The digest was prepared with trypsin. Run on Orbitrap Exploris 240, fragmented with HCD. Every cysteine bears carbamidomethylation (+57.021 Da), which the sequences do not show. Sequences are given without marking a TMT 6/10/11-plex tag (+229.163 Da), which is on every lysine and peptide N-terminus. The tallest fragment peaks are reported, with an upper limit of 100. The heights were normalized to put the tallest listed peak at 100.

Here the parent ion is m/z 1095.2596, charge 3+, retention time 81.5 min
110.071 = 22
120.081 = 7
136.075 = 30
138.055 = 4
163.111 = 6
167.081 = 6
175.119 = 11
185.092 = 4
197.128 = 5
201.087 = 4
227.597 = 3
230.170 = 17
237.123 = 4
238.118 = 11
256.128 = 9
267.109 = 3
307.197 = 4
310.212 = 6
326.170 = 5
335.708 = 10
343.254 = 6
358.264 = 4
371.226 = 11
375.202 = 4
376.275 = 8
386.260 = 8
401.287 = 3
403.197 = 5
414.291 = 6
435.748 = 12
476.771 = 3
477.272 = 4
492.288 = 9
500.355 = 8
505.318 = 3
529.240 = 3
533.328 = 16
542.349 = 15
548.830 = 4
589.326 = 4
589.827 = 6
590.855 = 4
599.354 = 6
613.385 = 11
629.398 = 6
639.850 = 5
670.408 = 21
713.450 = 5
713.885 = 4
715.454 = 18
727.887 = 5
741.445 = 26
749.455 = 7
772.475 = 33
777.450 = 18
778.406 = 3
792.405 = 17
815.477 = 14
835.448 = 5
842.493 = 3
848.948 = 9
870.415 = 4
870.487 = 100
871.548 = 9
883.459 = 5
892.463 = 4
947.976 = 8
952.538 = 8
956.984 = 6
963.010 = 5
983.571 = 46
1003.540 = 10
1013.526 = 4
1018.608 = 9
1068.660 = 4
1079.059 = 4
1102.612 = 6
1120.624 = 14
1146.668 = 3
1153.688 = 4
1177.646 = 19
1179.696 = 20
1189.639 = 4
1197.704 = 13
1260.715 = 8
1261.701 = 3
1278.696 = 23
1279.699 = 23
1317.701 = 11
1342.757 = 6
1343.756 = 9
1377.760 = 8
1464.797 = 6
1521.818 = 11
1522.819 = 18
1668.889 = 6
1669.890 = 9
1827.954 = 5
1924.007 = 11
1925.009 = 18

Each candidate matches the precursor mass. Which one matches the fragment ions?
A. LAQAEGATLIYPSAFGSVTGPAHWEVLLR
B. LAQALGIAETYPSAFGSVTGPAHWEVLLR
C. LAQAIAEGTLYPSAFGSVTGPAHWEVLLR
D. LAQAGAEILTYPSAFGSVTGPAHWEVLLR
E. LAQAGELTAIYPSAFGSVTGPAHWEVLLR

It is D, LAQAGAEILTYPSAFGSVTGPAHWEVLLR. Looking at matched b and y ions, we get 23 for A, 22 for B, 23 for C, 26 for D and 23 for E.

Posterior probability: 0.99
Interpreted peaks: 110.07 [Imm-H], 120.08 [Imm-F], 136.08 [Imm-Y], 167.08 [internal PS-H2O], 175.12 [y1], 185.09 [internal PS], 201.09 [internal AE], 230.17 [whole tag], 238.12 [internal PSA-H2O], 256.13 [internal PSA], 343.25 [b1], 401.29 [y3], 403.20 [internal PSAF], 414.29 [b2], 476.77 [y7^2+], 477.27 [y7^2+ 13C], 500.36 [y4], 542.35 [b3], 589.33 [y10^2+], 589.83 [y10^2+ 13C], 613.39 [b4], 629.40 [y5], 639.85 [y11^2+], 670.41 [b5], 713.45 [a6], 741.45 [b6], 815.48 [y6], 842.49 [a7], 870.49 [b7], 952.54 [y7], 983.57 [b8], 1102.61 [y9-H2O], 1120.62 [y9], 1177.65 [y10], 1179.70 [b10-H2O], 1197.70 [b10], 1278.70 [y11], 1279.70 [y11 13C], 1342.76 [b11-H2O], 1343.76 [b11-H2O 13C], 1377.76 [y12], 1464.80 [y13], 1521.82 [y14], 1522.82 [y14 13C], 1668.89 [y15], 1669.89 [y15 13C], 1924.01 [y18], 1925.01 [y18 13C]